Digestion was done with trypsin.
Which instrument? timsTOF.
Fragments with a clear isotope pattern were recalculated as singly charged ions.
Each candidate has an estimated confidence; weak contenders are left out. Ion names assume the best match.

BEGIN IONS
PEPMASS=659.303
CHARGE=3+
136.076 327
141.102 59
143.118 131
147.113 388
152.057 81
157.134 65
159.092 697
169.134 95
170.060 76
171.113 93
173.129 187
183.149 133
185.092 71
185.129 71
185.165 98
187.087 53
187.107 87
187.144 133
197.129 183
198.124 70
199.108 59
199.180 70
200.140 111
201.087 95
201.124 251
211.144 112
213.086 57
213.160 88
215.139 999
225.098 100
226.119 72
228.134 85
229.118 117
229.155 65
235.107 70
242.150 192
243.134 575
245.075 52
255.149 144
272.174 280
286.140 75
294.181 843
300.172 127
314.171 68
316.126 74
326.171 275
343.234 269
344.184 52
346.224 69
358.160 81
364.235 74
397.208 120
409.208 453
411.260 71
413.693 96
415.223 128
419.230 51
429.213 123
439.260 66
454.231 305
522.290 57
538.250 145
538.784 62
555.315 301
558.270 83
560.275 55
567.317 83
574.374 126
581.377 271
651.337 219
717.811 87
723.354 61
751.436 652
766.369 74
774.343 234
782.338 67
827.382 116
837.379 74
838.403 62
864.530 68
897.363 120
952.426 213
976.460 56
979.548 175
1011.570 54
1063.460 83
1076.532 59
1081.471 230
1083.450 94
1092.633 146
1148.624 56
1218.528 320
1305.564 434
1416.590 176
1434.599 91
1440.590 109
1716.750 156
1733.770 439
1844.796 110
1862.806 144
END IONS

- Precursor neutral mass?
  Computed: 1974.887 Da. Method: (m/z − 1.00728) × 3.

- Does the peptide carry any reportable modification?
  Yes, this peptide has deamidation on Q8.

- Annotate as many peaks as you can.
  147.113 is y1 | 159.092 is imm(W) | 201.124 is DI-CO internal | 215.139 is a2 | 225.098 is SH internal | 229.118 is DI internal | 243.134 is b2 | 245.075 is Q[+0.9840]D internal | 272.174 is WL-CO internal | 294.181 is y2 | 300.172 is WL internal | 316.126 is EW internal | 326.171 is y5^2 | 358.160 is DIE internal | 409.208 is y3 | 429.213 is b3 | 538.250 is y4 | 651.337 is y5 | 717.811 is y12^2 | 766.369 is y6 | 774.343 is y13^2 | 952.426 is y8 | 1063.460 is y9-H2O | 1081.471 is y9 | 1218.528 is y10 | 1305.564 is y11 | 1416.590 is y12-H2O | 1434.599 is y12 | 1716.750 is y14-NH3 | 1733.770 is y14 | 1844.796 is y15-H2O | 1862.806 is y15

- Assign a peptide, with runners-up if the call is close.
  IEWLESHQ[+0.9840]DADIEDFK
Reliability: 0.99

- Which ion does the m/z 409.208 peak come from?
  The ion observed at m/z 409.208 is y3. It represents the last 3 residues (DFK), charge 1+.

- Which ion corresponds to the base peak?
  Peak at m/z 215.139, assigned a2: the first 2 residues (IE), charge 1+, minus CO.